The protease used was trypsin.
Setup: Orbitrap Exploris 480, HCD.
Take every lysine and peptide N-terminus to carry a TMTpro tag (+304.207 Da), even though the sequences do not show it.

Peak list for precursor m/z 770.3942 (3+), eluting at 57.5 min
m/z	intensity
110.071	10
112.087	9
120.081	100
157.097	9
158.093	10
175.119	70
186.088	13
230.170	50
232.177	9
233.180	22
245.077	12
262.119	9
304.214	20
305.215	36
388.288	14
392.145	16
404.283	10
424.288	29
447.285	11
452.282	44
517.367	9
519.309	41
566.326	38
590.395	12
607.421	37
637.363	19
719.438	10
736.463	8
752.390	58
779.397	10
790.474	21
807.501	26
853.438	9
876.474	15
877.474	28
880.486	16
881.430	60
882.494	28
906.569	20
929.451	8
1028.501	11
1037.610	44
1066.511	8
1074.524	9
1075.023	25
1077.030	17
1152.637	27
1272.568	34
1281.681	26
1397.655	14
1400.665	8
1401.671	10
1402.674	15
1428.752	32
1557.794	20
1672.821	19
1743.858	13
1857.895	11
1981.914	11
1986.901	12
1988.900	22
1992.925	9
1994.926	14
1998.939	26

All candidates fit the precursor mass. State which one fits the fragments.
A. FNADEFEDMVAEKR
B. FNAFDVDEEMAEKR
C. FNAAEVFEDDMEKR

FNADEFEDMVAEKR, labeled A.

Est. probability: 99%
Peaks accounted for:
- 112.087: imm R-NH3
- 120.081: imm F
- 158.093: y1-NH3
- 175.119: y1
- 186.088: int. NA
- 245.077: int. DE
- 304.214: y2^2
- 305.215: intact tag
- 392.145: int. DEF
- 424.288: a1
- 452.282: b1
- 519.309: y6^2
- 566.326: b2
- 590.395: y2-NH3
- 607.421: y2
- 637.363: b3
- 719.438: y3-NH3
- 736.463: y3
- 752.390: b4
- 779.397: y10^2
- 790.474: y4-NH3
- 807.501: y4
- 853.438: a5
- 881.430: b5
- 906.569: y5
- 929.451: y13^2
- 1028.501: b6
- 1037.610: y6
- 1152.637: y7
- 1272.568: b8
- 1281.681: y8
- 1428.752: y9
- 1557.794: y10
- 1672.821: y11
- 1743.858: y12
- 1857.895: y13